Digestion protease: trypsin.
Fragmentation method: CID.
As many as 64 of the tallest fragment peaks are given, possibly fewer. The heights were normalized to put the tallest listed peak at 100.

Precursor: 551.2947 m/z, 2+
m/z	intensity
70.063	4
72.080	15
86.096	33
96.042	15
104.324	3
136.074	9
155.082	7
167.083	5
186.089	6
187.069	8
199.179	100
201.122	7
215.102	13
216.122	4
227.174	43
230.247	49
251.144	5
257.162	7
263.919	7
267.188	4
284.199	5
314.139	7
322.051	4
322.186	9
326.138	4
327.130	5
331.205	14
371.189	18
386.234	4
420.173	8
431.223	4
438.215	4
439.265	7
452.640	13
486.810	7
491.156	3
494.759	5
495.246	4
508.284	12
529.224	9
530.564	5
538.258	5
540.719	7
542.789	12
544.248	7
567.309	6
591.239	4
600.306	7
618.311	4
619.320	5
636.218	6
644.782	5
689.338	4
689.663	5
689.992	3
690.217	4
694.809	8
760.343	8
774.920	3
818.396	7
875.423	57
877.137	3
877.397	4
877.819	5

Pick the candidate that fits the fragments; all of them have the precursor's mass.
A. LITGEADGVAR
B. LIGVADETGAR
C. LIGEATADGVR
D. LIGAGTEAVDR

It's C: LIGEATADGVR.

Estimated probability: 90%
Interpreted peaks: 331.205 is y3, 618.311 is y6, 818.396 is y8, 875.423 is y9, 438.215 is y9++, 494.759 is y10++, 227.174 is b2, 284.199 is b3, 257.162 is y2-NH3, 600.306 is y6-H2O, 567.309 is b6-H2O, 199.179 is a2, 542.789 is precursor-NH3++, 187.069 is int(GE), 371.189 is int(IGEA), 72.080 is imm(V), 86.096 is imm(L/I)